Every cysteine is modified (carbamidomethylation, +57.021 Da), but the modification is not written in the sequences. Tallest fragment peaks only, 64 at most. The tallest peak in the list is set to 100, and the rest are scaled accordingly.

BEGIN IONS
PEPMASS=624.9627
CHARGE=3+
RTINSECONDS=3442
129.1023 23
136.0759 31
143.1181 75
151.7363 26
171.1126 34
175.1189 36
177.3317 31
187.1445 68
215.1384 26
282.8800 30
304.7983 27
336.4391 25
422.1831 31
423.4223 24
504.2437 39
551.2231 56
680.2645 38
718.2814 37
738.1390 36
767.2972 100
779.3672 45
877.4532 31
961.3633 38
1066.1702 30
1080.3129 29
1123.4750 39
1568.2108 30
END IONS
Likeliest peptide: GLTLLDHEQVSEESCR, 0.90
PTMs: only the fixed ones; Monoisotopic mass: 1871.8683 Da; Bonds covered: 7 of 15; Protein match: SUMO-activating enzyme subunit 1 (SAE1, A0A671WGM5); Protein's organism: Sparus aurata; Neutral mass: 1871.866 Da; Order not shown by the fragments: G1-L2, T3-H7, E8-V10, S14-C15
Peak annotations: 143.1181: a2+; 171.1126: b2+; 175.1189: y1+; 422.1831: y3+; 551.2231: y4+; 680.2645: y5+; 767.2972: y6+; 1123.4750: y9+

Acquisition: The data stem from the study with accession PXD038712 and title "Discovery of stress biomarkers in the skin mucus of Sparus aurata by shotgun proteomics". The sample derives from Sparus aurata. Experimental condition: material: skin mucus; treatment: hypoxia. The peptides result from digestion with trypsin. The peptides were measured on Q Exactive.